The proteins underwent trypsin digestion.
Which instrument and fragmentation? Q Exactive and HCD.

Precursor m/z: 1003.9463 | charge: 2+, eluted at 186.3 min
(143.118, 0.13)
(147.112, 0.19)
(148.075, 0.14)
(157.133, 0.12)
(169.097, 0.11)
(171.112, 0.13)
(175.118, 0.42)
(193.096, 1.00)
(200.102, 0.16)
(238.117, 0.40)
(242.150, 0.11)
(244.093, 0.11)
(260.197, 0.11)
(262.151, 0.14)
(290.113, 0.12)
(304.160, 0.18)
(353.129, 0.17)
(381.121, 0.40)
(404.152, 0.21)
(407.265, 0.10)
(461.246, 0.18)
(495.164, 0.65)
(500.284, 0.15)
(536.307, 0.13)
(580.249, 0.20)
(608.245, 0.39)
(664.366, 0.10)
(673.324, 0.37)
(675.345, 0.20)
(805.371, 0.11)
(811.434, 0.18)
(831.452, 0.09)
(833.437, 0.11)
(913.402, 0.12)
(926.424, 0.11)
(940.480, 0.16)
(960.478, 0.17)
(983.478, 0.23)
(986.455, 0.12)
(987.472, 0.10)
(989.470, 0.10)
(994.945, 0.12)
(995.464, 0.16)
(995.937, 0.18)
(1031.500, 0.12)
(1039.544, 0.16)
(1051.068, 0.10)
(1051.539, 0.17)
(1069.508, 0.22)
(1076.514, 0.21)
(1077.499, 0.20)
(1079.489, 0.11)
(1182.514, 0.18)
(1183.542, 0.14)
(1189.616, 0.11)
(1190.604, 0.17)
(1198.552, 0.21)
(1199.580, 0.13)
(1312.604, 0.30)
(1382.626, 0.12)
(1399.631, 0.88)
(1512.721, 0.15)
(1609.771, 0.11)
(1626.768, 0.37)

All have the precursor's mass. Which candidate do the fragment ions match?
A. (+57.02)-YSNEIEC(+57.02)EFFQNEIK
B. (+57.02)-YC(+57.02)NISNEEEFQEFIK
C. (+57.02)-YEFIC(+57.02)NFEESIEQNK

Answer: B, (+57.02)-YC(+57.02)NISNEEEFQEFIK. Matches among the b and y ions: 2 for A, 16 for B and 1 for C.

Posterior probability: 0.90
Annotated peaks:
* 147.112 = y1
* 260.197 = y2
* 407.265 = y3
* 536.307 = y4
* 664.366 = y5
* 811.434 = y6
* 940.480 = y7
* 1069.508 = y8
* 1198.552 = y9
* 1312.604 = y10
* 1399.631 = y11
* 1512.721 = y12
* 1626.768 = y13
* 381.121 = b2
* 495.164 = b3
* 608.245 = b4
* 1382.626 = y11-NH3
* 805.371 = y13-NH3(2+)
* 193.096 = a1
* 353.129 = a2
* 994.945 = prec-H2O(2+)
* 244.093 = internal NE